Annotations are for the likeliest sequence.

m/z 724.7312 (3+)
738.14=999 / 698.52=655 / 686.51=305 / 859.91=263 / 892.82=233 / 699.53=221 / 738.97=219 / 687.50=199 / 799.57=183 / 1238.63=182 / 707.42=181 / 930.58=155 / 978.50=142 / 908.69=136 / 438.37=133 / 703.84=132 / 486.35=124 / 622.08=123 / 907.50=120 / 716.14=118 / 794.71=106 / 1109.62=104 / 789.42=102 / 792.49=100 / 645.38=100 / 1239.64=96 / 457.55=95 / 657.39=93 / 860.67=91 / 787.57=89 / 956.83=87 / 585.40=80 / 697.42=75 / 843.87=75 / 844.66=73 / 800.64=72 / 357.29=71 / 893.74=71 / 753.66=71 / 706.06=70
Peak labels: 357.29 = y3 | 686.51 = y6 | 799.57 = y7 | 930.58 = y8 | 738.14 = y13++ | 892.82 = y16++ | 698.52 = b6 | 622.08 = b11++ | 908.69 = b16++ | 486.35 = y4 or b4 | 794.71 = y14++ or b14++ | 956.83 = y17++ or b17++ | 699.53 = b6 isotope | 800.64 = y7 isotope
Top candidate: FLKPVIPGDQM[Oxidation]MITVEPIK
Est. probability: 95%
PTMs: oxidation on M11
Error: -0.8 ppm
Bond coverage: 6 of 18
Stretches of unproven order: F1-K3, P4-I6, P7-M11, T14-E16, P17-K19

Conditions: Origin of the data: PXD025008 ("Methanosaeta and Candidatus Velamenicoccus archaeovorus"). Metaproteomics of a methanogenic limonene-degrading enrichment culture containing Methanosaeta and the Omnitrophica (OP3) epibiont Candidatus Velamenicoccus archaeovorus, to study its predatory metabolism. Two replicate cultures were split by differential centrifugation into three cell fractions (10kS cells, 100S aggregates, 100S cells), each separated by SDS-PAGE into 10 gel slices. Sample details: run type: fraction series; organism: Methanosaeta and Candidatus Velamenicoccus archaeovorus (enrichment culture); material: cells; medium: methanogenic medium with limonene as carbon source; fraction: gel slice 10. Proteins were subjected to digestion with trypsin. Data were collected with CID fragmentation on LTQ Orbitrap Velos. Fragment tolerance: 0.5 m/z.